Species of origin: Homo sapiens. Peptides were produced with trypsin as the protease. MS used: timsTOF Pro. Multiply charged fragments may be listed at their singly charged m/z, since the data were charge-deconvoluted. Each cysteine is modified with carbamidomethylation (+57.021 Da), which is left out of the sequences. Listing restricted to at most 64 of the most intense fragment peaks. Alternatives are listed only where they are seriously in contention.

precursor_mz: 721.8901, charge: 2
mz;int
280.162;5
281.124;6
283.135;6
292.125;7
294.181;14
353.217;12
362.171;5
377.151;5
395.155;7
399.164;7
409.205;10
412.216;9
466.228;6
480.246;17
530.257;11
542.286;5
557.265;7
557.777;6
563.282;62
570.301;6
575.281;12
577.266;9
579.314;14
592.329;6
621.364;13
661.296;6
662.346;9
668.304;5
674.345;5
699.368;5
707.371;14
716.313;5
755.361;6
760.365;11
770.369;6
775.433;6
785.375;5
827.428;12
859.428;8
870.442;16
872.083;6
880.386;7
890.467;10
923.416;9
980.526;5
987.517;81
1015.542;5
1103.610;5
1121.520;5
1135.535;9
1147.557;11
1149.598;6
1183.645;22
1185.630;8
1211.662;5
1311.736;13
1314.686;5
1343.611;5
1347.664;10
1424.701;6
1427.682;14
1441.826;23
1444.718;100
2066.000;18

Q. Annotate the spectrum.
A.
| m/z | ion |
|---|---|
| 294.181 | y(2) +FK |
| 409.205 | y(3) +N[Deamidated] |
| 466.228 | y(4) +G |
| 563.282 | y(5) +P |
| 662.346 | y(6) +V |
| 775.433 | y(7) +L |
| 890.467 | y(8) +D |
| 987.517 | y(9) +P |
| 1183.645 | y(11) +PV |
| 592.329 | y(11)^2 |
| 1311.736 | y(12) +K |
| 1149.598 | b(11) |
| 579.314 | PDLVPG internal |
| 621.364 | PVPDLV internal |

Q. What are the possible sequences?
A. {"MKPVPDLVPGN[Deamidated]FK": "98%"}

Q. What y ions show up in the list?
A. y2, y3, y4, y5, y6, y7, y8, y9, y11 and y12.

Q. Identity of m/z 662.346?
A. The m/z 662.346 peak is y(6), meaning the last 6 residues (VPGNFK), charge 1+.

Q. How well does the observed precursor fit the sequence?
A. Calculated m/z 721.8892 implies an error of +1.2 ppm.